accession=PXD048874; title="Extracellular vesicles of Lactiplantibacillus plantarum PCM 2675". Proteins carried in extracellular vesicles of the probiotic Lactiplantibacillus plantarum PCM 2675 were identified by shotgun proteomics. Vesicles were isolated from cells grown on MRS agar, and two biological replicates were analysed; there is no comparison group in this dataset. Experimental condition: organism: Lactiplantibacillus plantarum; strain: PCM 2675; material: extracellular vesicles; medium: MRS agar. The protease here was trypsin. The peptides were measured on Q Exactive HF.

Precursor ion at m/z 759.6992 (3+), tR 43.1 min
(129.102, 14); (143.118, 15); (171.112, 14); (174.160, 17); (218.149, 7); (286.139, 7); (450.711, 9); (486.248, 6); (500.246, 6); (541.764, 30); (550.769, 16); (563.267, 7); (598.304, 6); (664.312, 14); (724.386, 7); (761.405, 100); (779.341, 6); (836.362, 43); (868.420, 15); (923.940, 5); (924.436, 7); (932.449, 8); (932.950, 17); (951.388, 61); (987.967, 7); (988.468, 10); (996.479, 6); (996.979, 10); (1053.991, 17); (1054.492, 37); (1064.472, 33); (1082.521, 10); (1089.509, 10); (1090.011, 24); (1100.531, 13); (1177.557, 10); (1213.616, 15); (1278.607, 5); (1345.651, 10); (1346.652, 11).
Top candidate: VADQQSDRVTIIDGDTTDEAK - 99%
Modified residues: none | Calculated mass: 2276.0768 Da | Explained intensity: 75% | Bonds covered: 15 of 20 | Measured neutral mass: 2276.076 Da | Order not shown by the fragments: S6-R8, T17-E19, A20-K21
Peak identities: y1-H2O 129.102, a2 143.118, b2 171.112, y2 218.149, b3 286.139, b8 2+ 450.711, b9 2+ 500.246, b10-H2O 2+ 541.764, b10 2+ 550.769, y5 563.267, b11-H2O 2+ 598.304, y6 664.312, y7 779.341, y8 836.362, y16 2+ 868.420, y17-NH3 2+ 923.940, y17-NH3 2+ M+1 924.436, y17 2+ 932.449, y9 951.388, y18-NH3 2+ 987.967, y18-NH3 2+ M+1 988.468, y18 2+ 996.479, y18 2+ M+1 996.979, y19 2+ 1053.991, y19 2+ M+1 1054.492, y10 1064.472, b10-H2O 1082.521, y20 2+ 1089.509, y20 2+ M+1 1090.011, b10 1100.531, y11 1177.557, b11 1213.616, y12 1278.607